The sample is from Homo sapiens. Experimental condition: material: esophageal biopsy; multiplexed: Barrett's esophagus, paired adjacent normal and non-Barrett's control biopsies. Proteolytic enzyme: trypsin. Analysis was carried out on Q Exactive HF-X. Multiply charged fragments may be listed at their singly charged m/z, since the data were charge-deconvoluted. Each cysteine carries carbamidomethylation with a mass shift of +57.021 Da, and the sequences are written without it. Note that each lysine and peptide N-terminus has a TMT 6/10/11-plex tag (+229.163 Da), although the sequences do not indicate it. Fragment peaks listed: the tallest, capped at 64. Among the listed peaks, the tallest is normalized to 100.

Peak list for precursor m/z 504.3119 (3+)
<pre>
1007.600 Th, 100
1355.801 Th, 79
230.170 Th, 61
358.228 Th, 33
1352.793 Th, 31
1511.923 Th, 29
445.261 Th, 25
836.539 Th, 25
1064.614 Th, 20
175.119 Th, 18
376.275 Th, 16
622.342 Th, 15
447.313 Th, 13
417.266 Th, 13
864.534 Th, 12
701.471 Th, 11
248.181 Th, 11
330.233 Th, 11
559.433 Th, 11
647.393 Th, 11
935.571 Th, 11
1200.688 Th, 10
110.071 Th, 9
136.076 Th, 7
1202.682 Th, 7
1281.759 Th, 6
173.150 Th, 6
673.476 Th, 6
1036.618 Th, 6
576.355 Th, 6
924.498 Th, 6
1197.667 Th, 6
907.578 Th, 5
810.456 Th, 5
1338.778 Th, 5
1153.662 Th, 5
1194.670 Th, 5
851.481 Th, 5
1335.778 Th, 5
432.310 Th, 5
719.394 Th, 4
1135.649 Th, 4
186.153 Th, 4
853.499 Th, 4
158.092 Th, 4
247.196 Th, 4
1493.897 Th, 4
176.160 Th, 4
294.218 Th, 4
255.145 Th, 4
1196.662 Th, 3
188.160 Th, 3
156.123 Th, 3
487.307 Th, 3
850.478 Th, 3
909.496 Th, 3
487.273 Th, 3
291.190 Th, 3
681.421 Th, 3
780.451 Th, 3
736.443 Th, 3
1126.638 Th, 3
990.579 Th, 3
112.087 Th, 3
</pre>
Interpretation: KNYAEAK
Reliability: almost certain
Modified residues: only the fixed ones
Chemical formula: C60[13C]12H118N13[15N]3O18
Calculated mass: 1509.9124 Da
Error: +1.0 ppm
Backbone bonds with an ion: 6 of 6
From protein: Albumin (ALB, P02768)
Protein positions: 341-347
Precursor neutral mass: 1509.914 Da
Ions assigned: 136.08 imm Y; 230.17 whole tag; 294.22 b1++; 376.28 y1; 447.31 y2; 559.43 a1; 576.36 y3; 647.39 y4; 673.48 a2; 701.47 b2; 810.46 y5; 836.54 a3; 864.53 b3; 907.58 a4; 924.50 y6; 935.57 b4; 1036.62 a5; 1064.61 b5; 1135.65 b6